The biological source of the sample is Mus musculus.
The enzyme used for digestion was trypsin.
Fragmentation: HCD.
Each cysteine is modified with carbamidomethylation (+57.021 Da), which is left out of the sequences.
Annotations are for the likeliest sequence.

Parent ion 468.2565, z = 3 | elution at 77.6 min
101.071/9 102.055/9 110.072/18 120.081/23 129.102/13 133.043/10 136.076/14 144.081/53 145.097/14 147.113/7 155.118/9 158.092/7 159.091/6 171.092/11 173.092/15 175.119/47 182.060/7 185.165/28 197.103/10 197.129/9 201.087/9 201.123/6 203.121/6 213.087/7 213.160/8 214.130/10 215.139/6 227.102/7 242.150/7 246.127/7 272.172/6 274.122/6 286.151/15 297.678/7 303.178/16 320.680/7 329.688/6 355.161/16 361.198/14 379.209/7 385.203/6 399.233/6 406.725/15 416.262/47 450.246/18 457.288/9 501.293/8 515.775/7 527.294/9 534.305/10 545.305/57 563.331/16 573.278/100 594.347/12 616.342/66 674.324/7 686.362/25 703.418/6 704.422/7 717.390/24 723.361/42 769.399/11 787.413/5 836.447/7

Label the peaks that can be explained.
* 101.071 = imm. Q
* 102.055 = imm. E
* 120.081 = imm. F
* 145.097 = internal TA-CO
* 158.092 = y_1-NH3
* 173.092 = internal TA
* 175.119 = y_1
* 197.103 = b_2-NH3
* 197.129 = internal LT-H2O
* 201.087 = internal AE
* 213.087 = internal PD
* 214.130 = b_2
* 215.139 = internal LT
* 242.150 = internal LQ
* 286.151 = y_2-NH3
* 303.178 = y_2
* 361.198 = b_3
* 385.203 = b_7-H2O++
* 399.233 = y_3-NH3
* 416.262 = y_3
* 527.294 = y_4-H2O
* 545.305 = y_4
* 573.278 = b_5
* 616.342 = y_5
* 686.362 = b_6
* 717.390 = y_6
* 769.399 = b_7-H2O
* 787.413 = b_7

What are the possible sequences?
GRFPDLTAELQR
Posterior probability: 90%
Alternative assignments: nothing close

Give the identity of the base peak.
Peak at m/z 573.278, assigned b_5: the first 5 residues (GRFPD), charge 1+.

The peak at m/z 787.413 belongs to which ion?
The ion at m/z 787.413 is b_7, corresponding to the first 7 residues (GRFPDLT), charge 1+.